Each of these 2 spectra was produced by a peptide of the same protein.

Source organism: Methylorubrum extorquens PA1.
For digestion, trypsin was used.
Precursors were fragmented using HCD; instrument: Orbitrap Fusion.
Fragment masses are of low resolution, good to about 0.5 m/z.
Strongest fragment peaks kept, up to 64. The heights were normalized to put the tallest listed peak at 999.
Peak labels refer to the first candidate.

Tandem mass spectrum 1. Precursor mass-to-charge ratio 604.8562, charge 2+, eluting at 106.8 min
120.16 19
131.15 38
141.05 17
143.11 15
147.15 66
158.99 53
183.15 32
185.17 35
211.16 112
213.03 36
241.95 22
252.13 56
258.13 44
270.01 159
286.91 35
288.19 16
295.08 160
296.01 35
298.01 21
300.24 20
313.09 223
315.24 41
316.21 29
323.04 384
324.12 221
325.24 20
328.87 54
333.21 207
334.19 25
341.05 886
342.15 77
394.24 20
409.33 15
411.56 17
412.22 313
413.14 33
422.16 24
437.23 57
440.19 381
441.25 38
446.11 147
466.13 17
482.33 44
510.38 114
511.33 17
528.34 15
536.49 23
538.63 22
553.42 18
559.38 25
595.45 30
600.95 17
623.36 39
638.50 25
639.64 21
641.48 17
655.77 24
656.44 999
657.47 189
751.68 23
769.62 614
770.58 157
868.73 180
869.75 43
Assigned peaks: 147.15 -> y1 +K, 333.21 -> y2 +W, 446.11 -> y3 +L, 559.38 -> y4 +L, 656.44 -> y5 +P, 328.87 -> y5(2+), 769.62 -> y6 +I, 868.73 -> y7 +V, 183.15 -> b2 +[Gln->pyro-Glu]-QA, 270.01 -> b3 +S, 341.05 -> b4 +A, 440.19 -> b5 +V, 315.24 -> y2-H2O, 252.13 -> b3-H2O, 323.04 -> b4-H2O, 422.16 -> b5-H2O, 313.09 -> a4, 158.99 -> imm. W, 441.25 -> b5 isotope, 657.47 -> y5 isotope, 770.58 -> y6 isotope, 869.75 -> y7 isotope
Peptide: [Gln->pyro-Glu]-QASAVIPLLWK - very strong

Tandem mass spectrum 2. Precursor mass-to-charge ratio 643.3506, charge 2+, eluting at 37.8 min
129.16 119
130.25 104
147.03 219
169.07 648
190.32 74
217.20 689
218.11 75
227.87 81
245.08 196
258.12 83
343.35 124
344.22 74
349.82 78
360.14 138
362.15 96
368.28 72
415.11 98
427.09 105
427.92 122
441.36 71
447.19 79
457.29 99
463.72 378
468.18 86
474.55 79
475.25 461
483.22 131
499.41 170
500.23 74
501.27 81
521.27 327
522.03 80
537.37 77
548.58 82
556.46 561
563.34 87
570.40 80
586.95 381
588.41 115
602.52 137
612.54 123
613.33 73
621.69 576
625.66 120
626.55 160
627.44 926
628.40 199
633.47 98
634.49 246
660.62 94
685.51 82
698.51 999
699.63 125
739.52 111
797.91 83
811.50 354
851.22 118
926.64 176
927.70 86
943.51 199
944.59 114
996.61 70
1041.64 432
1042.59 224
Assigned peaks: 147.03 -> y1 +K, 343.35 -> y3 +PV, 499.41 -> y4 +R, 556.46 -> y5 +G, 627.44 -> y6 +A, 698.51 -> y7 +A, 349.82 -> y7(2+), 811.50 -> y8 +L, 926.64 -> y9 +D, 463.72 -> y9(2+), 1041.64 -> y10 +D, 586.95 -> y11(2+) +M, 245.08 -> b2 +LM, 360.14 -> b3 +D, 475.25 -> b4 +D, 588.41 -> b5 +L, 943.51 -> b9, 129.16 -> y1-H2O, 457.29 -> b4-H2O, 217.20 -> a2, 447.19 -> a4, 570.40 -> b5-H2O or b11(2+), 634.49 -> prec-H2O(2+), 500.23 -> y4 isotope, 628.40 -> y6 isotope, 699.63 -> y7 isotope, 927.70 -> y9 isotope, 944.59 -> b9 isotope, 1042.59 -> y10 isotope
Peptide: LMDDLAAGRPVK - very strong

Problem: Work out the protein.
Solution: NADH-quinone oxidoreductase subunit NuoE (nuoE, A0AAX3WI28).

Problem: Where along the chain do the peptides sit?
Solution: QASAVIPLLWK (38-48), LMDDLAAGRPVK (167-178).

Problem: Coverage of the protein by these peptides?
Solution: covered=23; length=412 residues; coverage=6%